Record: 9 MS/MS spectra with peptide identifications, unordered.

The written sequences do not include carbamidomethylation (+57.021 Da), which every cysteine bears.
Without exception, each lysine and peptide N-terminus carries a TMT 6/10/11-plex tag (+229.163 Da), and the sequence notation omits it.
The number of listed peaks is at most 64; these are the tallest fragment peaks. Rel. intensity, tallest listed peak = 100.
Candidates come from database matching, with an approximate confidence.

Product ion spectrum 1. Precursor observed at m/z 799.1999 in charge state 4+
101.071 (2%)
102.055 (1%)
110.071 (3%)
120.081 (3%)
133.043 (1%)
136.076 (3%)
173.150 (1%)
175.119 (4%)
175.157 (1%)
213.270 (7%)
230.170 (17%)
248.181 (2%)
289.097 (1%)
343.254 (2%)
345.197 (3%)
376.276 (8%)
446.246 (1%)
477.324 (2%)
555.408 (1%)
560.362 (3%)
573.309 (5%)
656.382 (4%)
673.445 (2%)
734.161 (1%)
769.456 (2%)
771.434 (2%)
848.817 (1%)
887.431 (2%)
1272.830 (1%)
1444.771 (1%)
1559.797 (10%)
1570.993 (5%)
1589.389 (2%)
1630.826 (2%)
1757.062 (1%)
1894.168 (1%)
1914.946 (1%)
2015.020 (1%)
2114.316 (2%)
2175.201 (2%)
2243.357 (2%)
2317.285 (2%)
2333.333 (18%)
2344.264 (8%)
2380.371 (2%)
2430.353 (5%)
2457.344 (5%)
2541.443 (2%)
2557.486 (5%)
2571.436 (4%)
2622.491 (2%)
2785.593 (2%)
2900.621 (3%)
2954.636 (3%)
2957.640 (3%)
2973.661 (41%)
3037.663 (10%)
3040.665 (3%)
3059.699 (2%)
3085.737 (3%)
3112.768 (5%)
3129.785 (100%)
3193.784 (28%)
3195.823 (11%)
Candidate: DLDNAEEKADALNKELLM[Oxidation]TK [90%]
Bond coverage: 10 of 19
Assignments:
y1	376.276
y2	477.324
b1	345.197
b3	573.309
b6	887.431
b9	1444.771
b10	1559.797
b11	1630.826
b15	2344.264
b16	2457.344
y3-CH4SO	560.362
y4-CH4SO	673.445
y7-CH4SO	1272.830
y10-CH4SO	1570.993
y12-CH4SO	1757.062
y13-CH4SO	2114.316
y14-CH4SO	2243.357
y17-CH4SO	2557.486
y19-CH4SO	2785.593
parent	3193.784
Imm-E	102.055
intact tag	230.170

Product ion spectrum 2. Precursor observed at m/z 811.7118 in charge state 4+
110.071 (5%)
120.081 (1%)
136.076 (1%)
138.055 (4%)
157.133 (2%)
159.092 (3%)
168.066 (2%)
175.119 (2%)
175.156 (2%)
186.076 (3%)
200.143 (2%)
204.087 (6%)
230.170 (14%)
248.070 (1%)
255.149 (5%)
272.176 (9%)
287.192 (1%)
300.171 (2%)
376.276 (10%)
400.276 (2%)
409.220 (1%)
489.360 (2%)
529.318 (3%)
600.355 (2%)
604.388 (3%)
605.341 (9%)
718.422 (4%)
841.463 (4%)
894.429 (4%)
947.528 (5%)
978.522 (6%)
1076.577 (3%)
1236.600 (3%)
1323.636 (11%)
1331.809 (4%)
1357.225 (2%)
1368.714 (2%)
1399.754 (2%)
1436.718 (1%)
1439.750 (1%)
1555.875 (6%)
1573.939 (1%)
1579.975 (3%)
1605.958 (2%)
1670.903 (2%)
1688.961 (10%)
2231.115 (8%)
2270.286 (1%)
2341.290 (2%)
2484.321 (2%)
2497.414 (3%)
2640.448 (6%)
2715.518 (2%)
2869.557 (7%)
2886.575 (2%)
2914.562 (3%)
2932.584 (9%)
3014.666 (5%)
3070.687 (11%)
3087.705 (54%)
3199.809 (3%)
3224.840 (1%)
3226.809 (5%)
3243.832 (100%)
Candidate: GLEAFGGLKLEDTYTNKDLDK [90%]
Bond coverage: 11 of 20
Assignments:
y1	376.276
y3	604.388
y9	1555.875
y10	1670.903
y13	2270.286
y16	2497.414
y18	2715.518
b1	287.192
b2	400.276
b3	529.318
b4	600.355
b9	1331.809
b11	1573.939
b12	1688.961
b18	2640.448
parent	3243.832
Imm-F	120.081
Imm-Y	136.076
intact tag	230.170

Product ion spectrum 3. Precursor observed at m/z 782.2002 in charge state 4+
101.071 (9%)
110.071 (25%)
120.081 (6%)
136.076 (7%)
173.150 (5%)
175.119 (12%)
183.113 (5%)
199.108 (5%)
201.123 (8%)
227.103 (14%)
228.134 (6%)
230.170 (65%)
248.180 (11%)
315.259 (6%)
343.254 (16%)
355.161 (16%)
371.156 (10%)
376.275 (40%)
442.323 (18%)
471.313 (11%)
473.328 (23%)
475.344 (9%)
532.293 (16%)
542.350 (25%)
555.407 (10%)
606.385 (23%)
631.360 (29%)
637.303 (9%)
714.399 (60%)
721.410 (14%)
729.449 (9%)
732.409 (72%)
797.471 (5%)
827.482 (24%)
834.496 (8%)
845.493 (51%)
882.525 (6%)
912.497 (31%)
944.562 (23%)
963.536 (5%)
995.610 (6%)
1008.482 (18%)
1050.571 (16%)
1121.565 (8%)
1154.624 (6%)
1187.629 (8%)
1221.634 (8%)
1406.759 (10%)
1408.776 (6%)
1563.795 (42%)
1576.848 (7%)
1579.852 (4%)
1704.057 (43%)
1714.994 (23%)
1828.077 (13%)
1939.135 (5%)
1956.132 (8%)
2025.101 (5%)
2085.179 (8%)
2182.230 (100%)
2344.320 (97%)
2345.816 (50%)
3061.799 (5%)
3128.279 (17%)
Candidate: NSTVTLVPEQIGKLHSELDMVK [99%]
Bond coverage: 17 of 21
Assignments:
y1	376.275
y2	475.344
y3	606.385
y4	721.410
y5	834.496
y6	963.536
y7	1050.571
y8	1187.629
y11	1714.994
y12	1828.077
y13	1956.132
y14	2085.179
y15	2182.230
b3	532.293
b4	631.360
b5	732.409
b6	845.493
b7	944.562
b5-H2O	714.399
b6-H2O	827.482
TV-H2O internal	183.113
PE-CO internal	199.108
TV internal	201.123
PE internal	227.103
PEQ internal	355.161
PEQIGK internal	882.525
Imm-Q	101.071
Imm-H	110.071
intact tag	230.170

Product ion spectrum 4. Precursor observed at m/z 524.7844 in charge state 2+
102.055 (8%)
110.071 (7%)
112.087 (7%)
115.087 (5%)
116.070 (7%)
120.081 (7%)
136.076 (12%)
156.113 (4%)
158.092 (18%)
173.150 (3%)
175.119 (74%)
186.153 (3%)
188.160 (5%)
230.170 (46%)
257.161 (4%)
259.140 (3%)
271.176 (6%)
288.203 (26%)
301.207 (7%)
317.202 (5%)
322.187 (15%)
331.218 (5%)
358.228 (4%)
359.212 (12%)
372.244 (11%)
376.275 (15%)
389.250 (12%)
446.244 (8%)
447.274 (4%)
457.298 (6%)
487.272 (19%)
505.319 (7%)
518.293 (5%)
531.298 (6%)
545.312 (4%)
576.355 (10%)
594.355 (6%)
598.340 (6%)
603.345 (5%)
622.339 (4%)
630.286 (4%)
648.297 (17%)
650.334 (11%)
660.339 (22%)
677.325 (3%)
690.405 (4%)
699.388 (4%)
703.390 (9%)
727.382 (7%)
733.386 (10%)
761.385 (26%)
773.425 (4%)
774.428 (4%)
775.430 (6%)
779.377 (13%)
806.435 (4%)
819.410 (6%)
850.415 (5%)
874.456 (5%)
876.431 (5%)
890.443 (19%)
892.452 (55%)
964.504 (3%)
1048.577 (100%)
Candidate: AAPEEFR [95%]
Bond coverage: 5 of 6
Assignments:
y1	175.119
y2	322.187
y5	677.325
b1	301.207
b2	372.244
b4	598.340
b5	727.382
b6	874.456
y1-NH3	158.092
a5	699.388
Imm-E	102.055
Imm-R-NH3	112.087
Imm-F	120.081
intact tag	230.170

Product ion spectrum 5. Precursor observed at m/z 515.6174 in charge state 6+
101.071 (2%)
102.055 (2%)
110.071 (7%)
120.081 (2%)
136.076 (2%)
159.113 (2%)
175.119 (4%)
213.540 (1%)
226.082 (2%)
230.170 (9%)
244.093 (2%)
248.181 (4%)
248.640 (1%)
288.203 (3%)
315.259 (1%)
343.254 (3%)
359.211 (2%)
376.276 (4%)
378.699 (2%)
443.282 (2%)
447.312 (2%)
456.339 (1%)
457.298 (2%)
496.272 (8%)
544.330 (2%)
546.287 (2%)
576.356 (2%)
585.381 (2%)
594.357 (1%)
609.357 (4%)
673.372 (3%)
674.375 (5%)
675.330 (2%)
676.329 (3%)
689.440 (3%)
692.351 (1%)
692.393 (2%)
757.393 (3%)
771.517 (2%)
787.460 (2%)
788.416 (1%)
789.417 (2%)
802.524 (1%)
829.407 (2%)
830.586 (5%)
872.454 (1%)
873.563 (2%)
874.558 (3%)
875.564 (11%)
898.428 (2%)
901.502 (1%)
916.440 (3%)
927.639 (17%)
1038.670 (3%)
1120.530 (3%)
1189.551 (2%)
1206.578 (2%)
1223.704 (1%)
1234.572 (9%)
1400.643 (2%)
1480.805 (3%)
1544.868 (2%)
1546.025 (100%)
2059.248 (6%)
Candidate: METTHSFGNPSISVSTQQPPKK [90%]
Bond coverage: 8 of 21
Assignments:
y1	376.276
y3	830.586
y4	927.639
b4	692.351
b5	829.407
b6	916.440
b8	1120.530
b9	1234.572
y5-NH3	1038.670
b6-H2O	898.428
b11-H2O	1400.643
a9	1206.578
Imm-Q	101.071
Imm-E	102.055
Imm-H	110.071
Imm-F	120.081
intact tag	230.170

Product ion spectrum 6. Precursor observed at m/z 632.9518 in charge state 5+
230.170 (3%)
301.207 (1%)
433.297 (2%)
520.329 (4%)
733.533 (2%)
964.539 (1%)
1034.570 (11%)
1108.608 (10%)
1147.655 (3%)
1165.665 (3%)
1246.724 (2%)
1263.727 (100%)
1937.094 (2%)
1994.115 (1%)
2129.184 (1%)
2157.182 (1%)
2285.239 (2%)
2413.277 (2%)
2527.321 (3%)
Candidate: TYVENSKSPKDGYQENISGK [90%]
Bond coverage: 6 of 19
Assignments:
y2	433.297
y3	520.329
b11	1937.094
b12	1994.115
b13	2157.182
b14	2285.239
a13	2129.184
intact tag	230.170

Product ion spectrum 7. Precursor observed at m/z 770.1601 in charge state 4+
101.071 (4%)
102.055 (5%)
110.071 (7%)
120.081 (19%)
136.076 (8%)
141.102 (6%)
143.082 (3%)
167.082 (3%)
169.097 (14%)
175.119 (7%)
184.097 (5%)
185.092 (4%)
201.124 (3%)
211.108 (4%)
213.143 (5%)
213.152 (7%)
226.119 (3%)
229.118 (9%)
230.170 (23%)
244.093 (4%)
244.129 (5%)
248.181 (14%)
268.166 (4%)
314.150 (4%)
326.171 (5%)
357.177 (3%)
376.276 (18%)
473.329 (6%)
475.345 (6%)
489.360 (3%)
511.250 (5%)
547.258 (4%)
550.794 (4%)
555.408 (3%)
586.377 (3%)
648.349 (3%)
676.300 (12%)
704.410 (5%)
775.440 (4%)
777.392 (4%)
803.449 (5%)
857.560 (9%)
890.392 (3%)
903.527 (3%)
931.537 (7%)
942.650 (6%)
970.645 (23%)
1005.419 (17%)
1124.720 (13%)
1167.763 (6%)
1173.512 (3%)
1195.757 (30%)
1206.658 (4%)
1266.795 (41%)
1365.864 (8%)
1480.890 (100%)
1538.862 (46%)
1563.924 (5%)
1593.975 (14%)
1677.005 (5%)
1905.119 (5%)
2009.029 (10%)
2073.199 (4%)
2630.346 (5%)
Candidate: SDDEVDDPAVELKQFGVAPFTIAR [99%]
Bond coverage: 13 of 23
Assignments:
y1	175.119
y6	704.410
y7	775.440
y9	931.537
y11	1206.658
y12	1563.924
y13	1677.005
y14(2+)	903.527
y15	1905.119
y17	2073.199
b3	547.258
b4	676.300
b6	890.392
b7	1005.419
b9	1173.512
Imm-Q	101.071
Imm-E	102.055
Imm-F	120.081
intact tag	230.170

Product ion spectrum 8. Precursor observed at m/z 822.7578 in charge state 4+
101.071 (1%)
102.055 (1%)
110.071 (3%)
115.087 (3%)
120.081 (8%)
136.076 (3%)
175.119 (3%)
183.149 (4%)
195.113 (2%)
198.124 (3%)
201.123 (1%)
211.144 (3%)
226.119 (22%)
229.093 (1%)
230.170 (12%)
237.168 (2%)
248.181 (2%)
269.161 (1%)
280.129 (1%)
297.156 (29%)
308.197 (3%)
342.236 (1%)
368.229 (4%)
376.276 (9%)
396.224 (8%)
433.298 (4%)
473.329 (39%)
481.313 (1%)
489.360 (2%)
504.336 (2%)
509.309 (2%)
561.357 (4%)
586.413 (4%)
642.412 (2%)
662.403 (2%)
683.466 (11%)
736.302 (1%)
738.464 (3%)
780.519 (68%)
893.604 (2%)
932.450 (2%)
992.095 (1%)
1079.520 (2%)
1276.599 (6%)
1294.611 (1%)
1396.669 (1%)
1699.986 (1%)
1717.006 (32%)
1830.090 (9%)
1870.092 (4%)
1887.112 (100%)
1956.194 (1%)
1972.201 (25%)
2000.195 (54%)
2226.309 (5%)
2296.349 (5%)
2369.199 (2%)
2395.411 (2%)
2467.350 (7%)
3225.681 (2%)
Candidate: SLKRPLEATFDLGIPQAVLPPLPK [90%]
Bond coverage: 11 of 23
Assignments:
y1	376.276
y2	473.329
y2(2+)	237.168
y3	586.413
y4	683.466
y4(2+)	342.236
y5	780.519
y6	893.604
b11	1717.006
b12	1830.090
b13	1887.112
b14	2000.195
b17	2296.349
b18	2395.411
b11-NH3	1699.986
b13-NH3	1870.092
b14-NH3(2+)	992.095
a14	1972.201
PL-CO internal	183.149
PP internal	195.113
PQ-CO internal	198.124
PL internal	211.144
PQ internal	226.119
PQA internal	297.156
LPP internal	308.197
GIPQ internal	396.224
PQAVL internal	509.309
Imm-Q	101.071
Imm-E	102.055
Imm-F	120.081
intact tag	230.170

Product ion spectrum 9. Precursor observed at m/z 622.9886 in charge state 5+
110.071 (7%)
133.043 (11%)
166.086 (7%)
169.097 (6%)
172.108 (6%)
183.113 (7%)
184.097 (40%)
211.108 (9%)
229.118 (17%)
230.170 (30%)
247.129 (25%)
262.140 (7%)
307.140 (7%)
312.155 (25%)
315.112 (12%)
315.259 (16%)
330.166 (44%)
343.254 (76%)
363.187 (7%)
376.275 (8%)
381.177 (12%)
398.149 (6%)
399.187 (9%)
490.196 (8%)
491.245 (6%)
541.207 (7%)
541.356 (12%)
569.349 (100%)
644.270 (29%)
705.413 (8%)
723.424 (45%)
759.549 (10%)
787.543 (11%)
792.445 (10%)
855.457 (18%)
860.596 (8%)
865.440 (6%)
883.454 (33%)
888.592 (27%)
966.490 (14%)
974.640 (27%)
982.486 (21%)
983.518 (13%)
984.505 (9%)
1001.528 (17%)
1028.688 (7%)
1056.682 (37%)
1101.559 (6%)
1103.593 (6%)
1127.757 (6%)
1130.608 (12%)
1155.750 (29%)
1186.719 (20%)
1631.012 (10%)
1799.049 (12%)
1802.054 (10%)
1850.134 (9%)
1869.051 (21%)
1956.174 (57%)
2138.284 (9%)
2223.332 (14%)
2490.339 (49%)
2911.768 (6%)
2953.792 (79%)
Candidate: KSLTPAVPVESKPDKPSGK [90%]
Bond coverage: 8 of 18
Assignments:
y1	376.275
y5	974.640
y7	1186.719
y9	1631.012
y12	1956.174
y15	2223.332
b3	787.543
b4	888.592
b6	1056.682
b7	1155.750
a3	759.549
a4	860.596
a6	1028.688
a7	1127.757
intact tag	230.170

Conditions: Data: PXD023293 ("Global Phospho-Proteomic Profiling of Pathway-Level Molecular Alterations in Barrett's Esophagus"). Sample: Homo sapiens. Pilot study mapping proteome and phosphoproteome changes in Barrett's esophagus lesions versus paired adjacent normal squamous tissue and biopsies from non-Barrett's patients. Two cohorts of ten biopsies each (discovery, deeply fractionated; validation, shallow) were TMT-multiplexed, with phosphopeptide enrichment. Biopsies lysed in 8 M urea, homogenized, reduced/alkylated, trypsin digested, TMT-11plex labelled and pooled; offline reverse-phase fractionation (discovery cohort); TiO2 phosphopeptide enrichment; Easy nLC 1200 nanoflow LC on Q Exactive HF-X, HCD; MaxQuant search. Enzyme: trypsin. The data come from Q Exactive HF-X. These are deconvoluted peaks, so an ion of higher charge, the precursor included, can appear at its 1+ m/z.